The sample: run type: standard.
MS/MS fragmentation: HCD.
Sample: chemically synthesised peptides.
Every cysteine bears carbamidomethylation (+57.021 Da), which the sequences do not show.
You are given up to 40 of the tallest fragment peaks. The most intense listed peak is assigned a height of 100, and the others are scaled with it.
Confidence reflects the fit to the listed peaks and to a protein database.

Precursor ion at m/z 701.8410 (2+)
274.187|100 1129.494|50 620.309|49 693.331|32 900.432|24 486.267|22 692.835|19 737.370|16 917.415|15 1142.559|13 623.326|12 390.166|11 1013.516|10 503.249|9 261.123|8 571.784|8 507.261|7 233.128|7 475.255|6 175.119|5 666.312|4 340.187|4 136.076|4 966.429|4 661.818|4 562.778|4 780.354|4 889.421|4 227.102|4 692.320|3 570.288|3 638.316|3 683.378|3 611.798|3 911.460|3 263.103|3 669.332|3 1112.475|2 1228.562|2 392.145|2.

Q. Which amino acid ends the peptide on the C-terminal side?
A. R (arginine).

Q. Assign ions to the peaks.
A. y1 (175.119), y2 (274.187), y4 (486.267), y5 (623.326), y6 (737.370), y7 (900.432), y8 (1013.516), y8^2+ (507.261), y9 (1142.559), y9^2+ (571.784), y10^2+ (620.309), b2 (261.123), b3 (390.166), b4 (503.249), b5 (666.312), b6 (780.354), b7 (917.415), b9 (1129.494), b10 (1228.562), y9-H2O^2+ (562.778), y10-NH3^2+ (611.798), b9-NH3 (1112.475), a2 (233.128), a4 (475.255), a5 (638.316), a7 (889.421), precursor-H2O^2+ (692.835), precursor-NH3^2+ (693.331), int PE (227.102), int PEL (340.187), immonium Y (136.076)

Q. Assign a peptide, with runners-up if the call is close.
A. YPELYNHPDVR (confidence 0.99)

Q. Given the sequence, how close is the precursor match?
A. Referenced to the computed m/z of 701.8411, the error is -0.2 ppm.

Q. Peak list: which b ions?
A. b2, b3, b4, b5, b6, b7, b9 and b10.

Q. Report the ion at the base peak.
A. The signal at m/z 274.187 corresponds to y2, namely the last 2 residues (VR), charge 1+.

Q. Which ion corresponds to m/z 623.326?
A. mz=623.326; ion=y5; description=the last 5 residues (HPDVR), charge 1+